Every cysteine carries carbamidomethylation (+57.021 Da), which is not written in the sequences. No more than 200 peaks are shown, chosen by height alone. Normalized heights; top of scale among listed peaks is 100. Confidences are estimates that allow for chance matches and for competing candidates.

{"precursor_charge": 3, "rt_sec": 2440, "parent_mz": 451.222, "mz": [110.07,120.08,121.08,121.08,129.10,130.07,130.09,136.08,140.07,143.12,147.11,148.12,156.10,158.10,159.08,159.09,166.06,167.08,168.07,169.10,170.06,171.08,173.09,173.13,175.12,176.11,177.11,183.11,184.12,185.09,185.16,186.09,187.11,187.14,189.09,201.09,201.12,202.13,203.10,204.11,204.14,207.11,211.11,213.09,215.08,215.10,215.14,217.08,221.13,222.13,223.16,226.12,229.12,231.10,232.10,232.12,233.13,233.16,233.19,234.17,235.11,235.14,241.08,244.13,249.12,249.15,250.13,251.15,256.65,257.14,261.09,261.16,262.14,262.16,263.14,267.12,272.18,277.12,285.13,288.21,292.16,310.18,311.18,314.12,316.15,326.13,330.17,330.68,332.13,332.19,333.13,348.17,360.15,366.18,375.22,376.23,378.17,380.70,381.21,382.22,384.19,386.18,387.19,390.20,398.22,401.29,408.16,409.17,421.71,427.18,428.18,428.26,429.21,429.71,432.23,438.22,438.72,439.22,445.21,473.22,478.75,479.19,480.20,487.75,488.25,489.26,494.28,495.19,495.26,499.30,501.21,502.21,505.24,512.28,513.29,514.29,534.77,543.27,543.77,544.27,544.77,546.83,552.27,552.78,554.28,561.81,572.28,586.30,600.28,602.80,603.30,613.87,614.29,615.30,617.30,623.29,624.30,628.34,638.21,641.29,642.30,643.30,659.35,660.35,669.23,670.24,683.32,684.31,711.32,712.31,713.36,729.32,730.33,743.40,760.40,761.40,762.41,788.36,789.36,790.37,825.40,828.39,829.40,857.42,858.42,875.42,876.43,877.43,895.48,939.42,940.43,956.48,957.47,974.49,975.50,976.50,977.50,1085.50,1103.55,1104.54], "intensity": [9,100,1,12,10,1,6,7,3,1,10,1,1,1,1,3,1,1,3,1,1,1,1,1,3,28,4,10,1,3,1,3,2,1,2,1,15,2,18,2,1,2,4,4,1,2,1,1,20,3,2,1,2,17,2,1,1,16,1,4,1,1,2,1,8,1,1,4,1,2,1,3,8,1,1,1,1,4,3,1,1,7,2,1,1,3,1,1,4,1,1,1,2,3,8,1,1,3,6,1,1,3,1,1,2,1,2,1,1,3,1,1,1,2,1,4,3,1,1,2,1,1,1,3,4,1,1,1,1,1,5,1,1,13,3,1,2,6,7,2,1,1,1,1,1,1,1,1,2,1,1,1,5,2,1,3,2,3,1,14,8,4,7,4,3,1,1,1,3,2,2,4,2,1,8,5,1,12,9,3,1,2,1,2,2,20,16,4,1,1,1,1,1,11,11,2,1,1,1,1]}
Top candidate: FTEVDTFHLDK (99%)
PTMs: none; Chemical formula: C62H90N14O20; Intensity explained: 61%; Species: Homo sapiens; Residues the ladder does not order: none
Fragment assignments:
110.07: immonium H
120.08: immonium F
121.08: immonium F M+1
129.10: y1-H2O
130.09: y1-NH3
147.11: y1
148.12: y1 M+1
187.11: internal-VD-CO
189.09: internal-DT-CO
201.12: internal-EV-CO
202.13: internal-EV-CO M+1
203.10: internal-TE-CO
204.11: internal-TE-CO M+1
211.11: internal-EV-H2O
213.09: internal-TE-H2O
215.10: internal-VD
217.08: internal-DT
221.13: a2
222.13: a2 M+1
223.16: internal-HL-CO
229.12: internal-EV
231.10: internal-TE
232.10: internal-TE M+1
244.13: y2-H2O
249.12: b2
250.13: b2 M+1
251.15: internal-HL
256.65: y4²⁺
262.14: y2
263.14: y2 M+1
285.13: internal-FH
316.15: internal-VDT
360.15: b3-H2O
366.18: internal-HLD
375.22: y3
376.23: y3 M+1
378.17: b3
380.70: y6²⁺
386.18: internal-TFH
398.22: internal-FHL
429.21: y7-H2O²⁺
438.22: y7²⁺
438.72: y7²⁺ M+1
439.22: y7²⁺ M+2
478.75: y8-H2O²⁺
487.75: y8²⁺
488.25: y8²⁺ M+1
495.26: y4-NH3
501.21: internal-DTFH
502.21: internal-DTFH M+1
512.28: y4
513.29: y4 M+1
543.27: y9-H2O²⁺
543.77: y9-H2O²⁺ M+1
544.27: y9-H2O²⁺ M+2
552.27: y9²⁺
602.80: y10²⁺
603.30: y10²⁺ M+1
659.35: y5
660.35: y5 M+1
760.40: y6
761.40: y6 M+1
875.42: y7
876.43: y7 M+1
877.43: y7 M+2
956.48: y8-H2O
957.47: y8-NH3
974.49: y8
975.50: y8 M+1
976.50: y8 M+2

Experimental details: Sample: Homo sapiens. Method used for fragmentation: HCD.